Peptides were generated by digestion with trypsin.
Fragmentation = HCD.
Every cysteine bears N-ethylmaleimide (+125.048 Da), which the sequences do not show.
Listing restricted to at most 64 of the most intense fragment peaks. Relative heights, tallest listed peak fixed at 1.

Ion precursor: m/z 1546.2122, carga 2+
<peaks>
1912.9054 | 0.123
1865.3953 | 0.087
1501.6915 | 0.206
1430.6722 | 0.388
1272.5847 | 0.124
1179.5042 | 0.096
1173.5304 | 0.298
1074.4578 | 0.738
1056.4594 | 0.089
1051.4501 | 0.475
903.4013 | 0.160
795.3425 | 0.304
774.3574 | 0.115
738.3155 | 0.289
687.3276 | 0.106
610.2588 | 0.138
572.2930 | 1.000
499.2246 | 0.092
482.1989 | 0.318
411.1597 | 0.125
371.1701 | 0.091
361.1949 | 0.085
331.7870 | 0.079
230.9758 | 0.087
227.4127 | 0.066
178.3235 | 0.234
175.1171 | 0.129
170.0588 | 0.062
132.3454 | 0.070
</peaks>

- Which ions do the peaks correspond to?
  y1 175.1171
y2 361.1949
y4 572.2930
y5 687.3276
y6 774.3574
y7 903.4013
y9 1074.4578
y10 1173.5304
y11 1272.5847
y13 1430.6722
y14 1501.6915
y19 1912.9054
b5 411.1597
b6 482.1989
b7 610.2588
b8 738.3155
b9 795.3425
b12 1051.4501
b14 1179.5042
y9-18 1056.4594

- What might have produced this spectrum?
  [-17.0265]-QQGGGAQQGGQAGAGGPSLAGTVVGNESDPNWR
Reliability: 99%

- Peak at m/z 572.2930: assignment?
  What appears at m/z 572.2930 is y4, namely the last 4 residues (PNWR), charge 1+.

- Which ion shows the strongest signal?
  m/z 572.2930 = y4; the last 4 residues (PNWR), charge 1+.

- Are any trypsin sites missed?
  Count: 0.

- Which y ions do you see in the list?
  y1, y2, y4, y5, y6, y7, y9, y10, y11, y13, y14 and y19.